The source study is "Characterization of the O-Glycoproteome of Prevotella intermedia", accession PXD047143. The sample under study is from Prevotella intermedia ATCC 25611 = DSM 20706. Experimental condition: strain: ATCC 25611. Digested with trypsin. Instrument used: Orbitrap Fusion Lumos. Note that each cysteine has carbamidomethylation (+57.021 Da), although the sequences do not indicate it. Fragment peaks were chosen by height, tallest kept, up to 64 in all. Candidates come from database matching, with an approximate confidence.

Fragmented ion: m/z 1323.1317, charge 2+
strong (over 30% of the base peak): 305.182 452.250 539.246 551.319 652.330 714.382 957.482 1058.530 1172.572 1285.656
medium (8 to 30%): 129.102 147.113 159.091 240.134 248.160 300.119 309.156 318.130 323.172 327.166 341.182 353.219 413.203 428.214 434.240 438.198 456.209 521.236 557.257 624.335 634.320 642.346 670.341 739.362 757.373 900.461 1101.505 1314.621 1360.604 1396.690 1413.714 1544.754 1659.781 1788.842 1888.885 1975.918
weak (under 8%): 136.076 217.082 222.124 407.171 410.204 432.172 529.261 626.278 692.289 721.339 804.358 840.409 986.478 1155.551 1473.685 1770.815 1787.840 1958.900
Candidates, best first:
- [Gln->pyro-Glu]-QKSETISTQDMQLNTGWYVFGTK (0.99)
Formula: C117H177N29O39S
Theoretical neutral mass: 2644.2479 Da
Precursor mass error: +0.4 ppm
Bond coverage: 21 of 22
Assignments: 129.102 (y(1)-H2O) | 136.076 (imm. Y) | 147.113 (y(1)) | 159.091 (imm. W) | 217.082 (SE internal) | 222.124 (b(2)-H2O) | 240.134 (b(2)) | 248.160 (y(2)) | 300.119 (SET-H2O internal) | 305.182 (y(3)) | 309.156 (b(3)-H2O) | 318.130 (SET internal) | 327.166 (b(3)) | 407.171 (GWY internal) | 410.204 (YVF internal) | 428.214 (a(4)) | 432.172 (STQD internal) | 434.240 (y(4)-H2O) | 438.198 (b(4)-H2O) | 452.250 (y(4)) | 456.209 (b(4)) | 529.261 (a(5)) | 539.246 (b(5)-H2O) | 551.319 (y(5)) | 557.257 (b(5)) | 634.320 (y(11)-H2O++) | 642.346 (a(6)) | 652.330 (b(6)-H2O) | 670.341 (b(6)) | 714.382 (y(6)) | 739.362 (b(7)-H2O) | 757.373 (b(7)) | 840.409 (b(8)-H2O) | 900.461 (y(7)) | 957.482 (y(8)) | 986.478 (b(9)) | 1058.530 (y(9)) | 1101.505 (b(10)) | 1155.551 (y(10)-NH3) | 1172.572 (y(10)) | 1285.656 (y(11)) | 1314.621 (p-NH3++) | 1360.604 (b(12)) | 1396.690 (y(12)-NH3) | 1413.714 (y(12)) | 1473.685 (b(13)) | 1544.754 (y(13)) | 1659.781 (y(14)) | 1770.815 (y(15)-NH3) | 1787.840 (y(15)) | 1788.842 (y(15) isotope) | 1888.885 (y(16)) | 1958.900 (y(17)-NH3) | 1975.918 (y(17))